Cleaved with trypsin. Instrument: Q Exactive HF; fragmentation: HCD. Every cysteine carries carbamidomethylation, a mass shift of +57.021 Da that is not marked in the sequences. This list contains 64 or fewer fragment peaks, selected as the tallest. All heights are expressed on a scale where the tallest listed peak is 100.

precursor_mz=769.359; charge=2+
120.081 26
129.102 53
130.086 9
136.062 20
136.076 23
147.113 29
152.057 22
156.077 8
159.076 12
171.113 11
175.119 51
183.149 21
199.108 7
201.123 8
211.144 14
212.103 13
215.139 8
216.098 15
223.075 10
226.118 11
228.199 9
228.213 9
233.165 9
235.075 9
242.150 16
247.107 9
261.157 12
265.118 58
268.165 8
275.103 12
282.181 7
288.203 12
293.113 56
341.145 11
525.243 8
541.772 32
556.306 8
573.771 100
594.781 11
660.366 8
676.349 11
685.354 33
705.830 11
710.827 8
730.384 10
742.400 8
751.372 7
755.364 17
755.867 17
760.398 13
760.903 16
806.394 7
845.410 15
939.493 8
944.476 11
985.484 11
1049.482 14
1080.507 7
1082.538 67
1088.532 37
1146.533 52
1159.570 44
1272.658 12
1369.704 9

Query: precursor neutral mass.
1536.703 Da, the result of (m/z minus 1.00728) times 2.

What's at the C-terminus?
Arginine (R).

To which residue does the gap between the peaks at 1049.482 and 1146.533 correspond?
They sit 97.051 apart, and that matches proline (P) (residue mass 97.053).

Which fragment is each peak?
[(175.119, "y1"), (288.203, "y2"), (806.394, "y6"), (1049.482, "y9"), (525.243, "y9++"), (1146.533, "y10"), (573.771, "y10++"), (293.113, "b2"), (742.400, "y6-CH4SO"), (985.484, "y9-CH4SO"), (1082.538, "y10-CH4SO"), (541.772, "y10-CH4SO++"), (275.103, "b2-H2O"), (265.118, "a2"), (212.103, "PGG internal"), (341.145, "PGGE internal"), (120.081, "imm. F"), (136.076, "imm. Y")]

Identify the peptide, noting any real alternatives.
- EYVPGGEM(ox)FSHLR	0.99

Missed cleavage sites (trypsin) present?
None present.